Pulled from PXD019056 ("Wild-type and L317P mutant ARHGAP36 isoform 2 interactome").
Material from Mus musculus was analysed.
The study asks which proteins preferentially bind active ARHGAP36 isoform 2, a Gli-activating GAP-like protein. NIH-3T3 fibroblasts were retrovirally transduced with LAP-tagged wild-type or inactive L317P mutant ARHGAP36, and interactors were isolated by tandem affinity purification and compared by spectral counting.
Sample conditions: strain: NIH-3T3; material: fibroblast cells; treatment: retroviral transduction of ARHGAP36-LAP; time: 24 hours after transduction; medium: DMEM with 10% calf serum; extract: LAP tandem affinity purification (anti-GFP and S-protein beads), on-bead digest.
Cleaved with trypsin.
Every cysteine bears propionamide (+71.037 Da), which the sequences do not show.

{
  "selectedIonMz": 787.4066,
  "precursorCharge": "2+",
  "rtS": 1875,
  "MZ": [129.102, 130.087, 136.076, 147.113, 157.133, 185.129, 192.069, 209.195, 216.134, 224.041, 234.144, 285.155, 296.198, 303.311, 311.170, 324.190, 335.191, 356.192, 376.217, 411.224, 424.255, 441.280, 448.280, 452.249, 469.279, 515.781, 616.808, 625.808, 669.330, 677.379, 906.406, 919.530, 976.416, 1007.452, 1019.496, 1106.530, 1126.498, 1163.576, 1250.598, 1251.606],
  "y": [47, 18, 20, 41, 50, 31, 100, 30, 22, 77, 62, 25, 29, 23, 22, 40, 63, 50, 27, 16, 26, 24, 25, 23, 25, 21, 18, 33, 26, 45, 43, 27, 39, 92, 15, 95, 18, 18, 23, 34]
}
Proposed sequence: [-17.0265]-QLVSDENKTQLTSK
Confidence: confident
Modified residues: cyclisation to pyroglutamate on the N-terminus; Error: -0.6 ppm; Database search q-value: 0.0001; Protein match: Large ribosomal subunit protein uL3m (Mrpl3, Q99N95); Position in protein: 63-76; Neutral mass: 1572.799 Da
What each peak is:
129.102  y1-H2O
130.087  y1-NH3
147.113  y1
216.134  y2-H2O
234.144  y2
296.198  a3
324.190  b3
335.191  y3
411.224  b4
448.280  y4
515.781  y9-H2O++
616.808  y11-H2O++
625.808  y11++
677.379  y6
919.530  y8
1163.576  y10
1250.598  y11
1251.606  y11 iso1